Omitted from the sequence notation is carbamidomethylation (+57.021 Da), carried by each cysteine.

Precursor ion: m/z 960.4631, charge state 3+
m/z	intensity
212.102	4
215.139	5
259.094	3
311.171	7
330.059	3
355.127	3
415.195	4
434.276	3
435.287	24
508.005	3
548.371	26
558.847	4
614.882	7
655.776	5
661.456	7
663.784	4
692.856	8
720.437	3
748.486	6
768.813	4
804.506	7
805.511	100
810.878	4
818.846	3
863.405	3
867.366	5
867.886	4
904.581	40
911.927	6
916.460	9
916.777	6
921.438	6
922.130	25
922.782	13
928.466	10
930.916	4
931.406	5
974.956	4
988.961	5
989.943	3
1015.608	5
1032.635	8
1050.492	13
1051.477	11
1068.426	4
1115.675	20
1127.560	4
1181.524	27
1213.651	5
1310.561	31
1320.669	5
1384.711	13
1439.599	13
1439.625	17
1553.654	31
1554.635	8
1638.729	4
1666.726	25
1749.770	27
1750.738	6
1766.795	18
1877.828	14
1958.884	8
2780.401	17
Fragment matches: [(435.287, "y4"), (548.371, "y5"), (661.456, "y6"), (748.486, "y7"), (805.511, "y8"), (904.581, "y9"), (1032.635, "y10"), (1213.651, "y11"), (215.139, "b2"), (921.438, "b8"), (1050.492, "b9"), (1181.524, "b10"), (1310.561, "b11"), (655.776, "b11++"), (1439.599, "b12"), (1553.654, "b13"), (1666.726, "b14"), (1015.608, "y10-NH3"), (1115.675, "y11-H3PO4"), (614.882, "y12-H3PO4++"), (311.171, "b3-H2O"), (768.813, "b13-NH3++"), (1749.770, "b15-H3PO4"), (1877.828, "b16-H3PO4"), (988.961, "b17-H3PO4++"), (1638.729, "a14"), (259.094, "internal EE")]
Proposed sequence: ITNDAR(+6.02)EDEMEENLT(+79.97)QVGSILGNLK(+4.03)
Certainty: near certain
Close rivals: none
PTMs: a heavy SILAC label on R6, phosphorylation on T15 and a SILAC label on K25; Intensity explained: 64%; From protein: Synaptosomal-associated protein 23 (SNAP23, O00161); Residues: 143-167; Species: Homo sapiens; Neutral mass: 2878.367 Da; Stretches of unproven order: I1-T2, N3-D8, G22-K25

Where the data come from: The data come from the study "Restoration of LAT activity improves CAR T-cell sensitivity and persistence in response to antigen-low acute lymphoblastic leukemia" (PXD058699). Species: Homo sapiens. Enzymatic digestion was performed using trypsin. The instrument used was Q Exactive HF-X. Multiply charged fragments may be listed at their singly charged m/z, since the data were charge-deconvoluted.